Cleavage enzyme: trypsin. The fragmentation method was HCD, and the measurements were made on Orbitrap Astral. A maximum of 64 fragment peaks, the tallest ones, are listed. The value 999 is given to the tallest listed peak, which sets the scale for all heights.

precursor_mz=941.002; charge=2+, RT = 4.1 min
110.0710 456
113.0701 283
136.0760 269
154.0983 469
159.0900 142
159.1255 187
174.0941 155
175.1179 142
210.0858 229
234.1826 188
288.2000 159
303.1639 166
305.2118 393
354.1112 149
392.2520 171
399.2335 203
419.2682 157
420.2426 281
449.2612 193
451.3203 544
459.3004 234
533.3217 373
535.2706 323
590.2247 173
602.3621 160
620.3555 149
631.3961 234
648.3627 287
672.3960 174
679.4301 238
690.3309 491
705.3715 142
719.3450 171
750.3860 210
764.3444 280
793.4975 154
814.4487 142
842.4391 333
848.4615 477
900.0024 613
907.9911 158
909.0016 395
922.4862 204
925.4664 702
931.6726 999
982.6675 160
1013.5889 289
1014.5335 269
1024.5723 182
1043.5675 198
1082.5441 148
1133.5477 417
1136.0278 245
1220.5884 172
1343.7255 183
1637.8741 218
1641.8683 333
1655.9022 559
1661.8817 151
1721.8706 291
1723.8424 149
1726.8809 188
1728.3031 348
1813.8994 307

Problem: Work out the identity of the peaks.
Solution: 451.32 is y1; 679.43 is y3; 420.24 is b1; 533.32 is b2; 648.36 is b3; 705.37 is b4; 842.44 is b5; 925.47 is b6-CH4SO; 392.25 is a1; 620.36 is a3; 909.00 is parent-CH4SO^2+; 110.07 is immonium H

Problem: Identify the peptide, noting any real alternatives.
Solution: (+304.21)-DIDGHM(+15.99)VNLDK(+304.21)
Confidence: 0.99
Could also be: none

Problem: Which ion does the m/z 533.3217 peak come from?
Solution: Peak m/z 533.3217 -> b2: the first 2 residues (DI), charge 1+.

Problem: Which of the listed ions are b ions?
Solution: b1, b2, b3, b4 and b5.